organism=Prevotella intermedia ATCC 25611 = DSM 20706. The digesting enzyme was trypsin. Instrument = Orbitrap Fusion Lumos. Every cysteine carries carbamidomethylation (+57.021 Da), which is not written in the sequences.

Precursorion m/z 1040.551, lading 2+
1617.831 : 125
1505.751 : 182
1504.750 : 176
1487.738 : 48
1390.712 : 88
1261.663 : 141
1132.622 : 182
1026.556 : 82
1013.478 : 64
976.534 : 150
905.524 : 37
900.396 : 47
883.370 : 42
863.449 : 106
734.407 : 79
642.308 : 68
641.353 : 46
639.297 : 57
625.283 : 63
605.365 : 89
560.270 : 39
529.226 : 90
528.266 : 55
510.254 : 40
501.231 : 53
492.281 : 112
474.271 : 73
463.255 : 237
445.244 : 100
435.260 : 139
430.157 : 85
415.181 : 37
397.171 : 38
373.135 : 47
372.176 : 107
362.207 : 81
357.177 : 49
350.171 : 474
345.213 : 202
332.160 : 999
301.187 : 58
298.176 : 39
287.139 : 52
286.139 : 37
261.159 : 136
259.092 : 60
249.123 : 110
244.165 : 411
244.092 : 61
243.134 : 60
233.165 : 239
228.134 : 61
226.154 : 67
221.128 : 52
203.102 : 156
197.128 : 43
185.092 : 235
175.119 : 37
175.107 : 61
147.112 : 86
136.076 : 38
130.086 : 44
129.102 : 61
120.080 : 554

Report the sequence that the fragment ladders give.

The 2+ precursor ion, m/z 1040.551, has neutral mass 2079.087 Da.

Here is the y series, read from the C-terminus and starting from water plus a proton (19.018):
y1 147.112: +128.094 = K
y2 244.165: +97.053 = P
y3 345.213: +101.048 = T
y4 492.281: +147.068 = F
y5 605.365: +113.084 = L/I
y6 734.407: +129.042 = E
y7 863.449: +129.042 = E
y8 976.534: +113.085 = L/I
y? 1132.622: +156.088 = possibly R, or G + V
y? 1261.663: +129.041 = E
y? 1390.712: +129.049 = E
y? 1504.750: +114.038 = N
y? 1617.831: +113.081 = L/I
Final y -> MH+: 462.26 = unidentified residues

Start at 1.007 (a proton) and follow the b series from the N-terminus:
b2 203.102: +202.095 = possibly A + M, or T + T
b3 350.171: +147.069 = F
b4 463.255: +113.084 = L/I

Result: [202.095 Da]FLLNEE[156.088 Da]LEELFTPK, incomplete where a mass is shown. Each L may be isoleucine.

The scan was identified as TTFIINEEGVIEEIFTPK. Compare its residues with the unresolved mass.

- TT: calculated 202.095, observed 202.095
- GV: calculated 156.090, observed 156.088
The whole peptide comes to 2079.078 Da, against 2079.087 measured.

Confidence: very likely
Peak identities: imm F 120.080, y1-18 129.102, y1-17 130.086, y1 147.112, a2 175.107, b2-18 185.092, b2 203.102, int TF-28 221.128, y2-18 226.154, int IN 228.134, int FI-28 233.165, int IE 243.134, int NE 244.092, y2 244.165, int TF 249.123, int EE 259.092, int FI 261.159, int EGV 286.139, b3-18 332.160, y3 345.213, b3 350.171, int INE 357.177, int TFI 362.207, int IEE 372.176, int NEE 373.135, int EEGV 415.181, int NEEG 430.157, a4 435.260, b4-18 445.244, b4 463.255, y4-18 474.271, y4 492.281, y5 605.365, y6 734.407, y7 863.449, y8 976.534, y10 1132.622, y11 1261.663, y12 1390.712, y13 1504.750, y13 13C 1505.751, y14 1617.831